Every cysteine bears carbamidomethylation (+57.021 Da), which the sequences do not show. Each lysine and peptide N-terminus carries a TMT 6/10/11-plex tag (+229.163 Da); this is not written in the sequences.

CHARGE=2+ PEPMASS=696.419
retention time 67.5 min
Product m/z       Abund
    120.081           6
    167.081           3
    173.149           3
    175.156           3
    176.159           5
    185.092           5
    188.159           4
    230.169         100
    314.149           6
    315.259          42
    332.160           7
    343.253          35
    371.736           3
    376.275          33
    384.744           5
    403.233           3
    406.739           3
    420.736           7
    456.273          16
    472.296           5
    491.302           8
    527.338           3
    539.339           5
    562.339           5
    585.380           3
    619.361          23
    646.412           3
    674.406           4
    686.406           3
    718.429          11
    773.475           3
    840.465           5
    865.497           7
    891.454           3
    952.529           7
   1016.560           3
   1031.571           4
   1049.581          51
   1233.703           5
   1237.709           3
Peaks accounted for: y1 +K at 376.275, y2 +D at 491.302, y3 +A at 562.339, y4 +G at 619.361, y5 +V at 718.429, y6 +F at 865.497, y7 +S at 952.529, y8 +P at 1049.581, b1 +I at 343.253, b3 +PS at 527.338, b4 +F at 674.406, b5 +V at 773.475, b8 +GAD at 1016.560, y8-H2O at 1031.571, a1 at 315.259, a4 at 646.412, internal PS-H2O at 167.081, internal PS at 185.092, internal PSF-H2O at 314.149, internal PSF at 332.160, imm. F at 120.081, whole tag at 230.169
Sequences that fit:
- IPSFVGADK (secure)
Modified residues: only the fixed ones
Formula: C59[13C]8H108N12[15N]2O17
Share of listed intensity explained: 82%
Observed mass: 1390.823 Da
Stretches of unproven order: none

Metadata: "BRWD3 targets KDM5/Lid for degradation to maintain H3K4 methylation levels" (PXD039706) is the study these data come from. Sample source (organism): Drosophila melanogaster. Sample details: material: embryos; time: 18-24 h after egg laying; extract: anti-HA immunoprecipitation; mixed conditions: BRWD3-HA IP and Oregon-R control IP, 3 replicates each. The peptides come from proteins digested with trypsin. MS/MS on Orbitrap Fusion, fragmentation by HCD.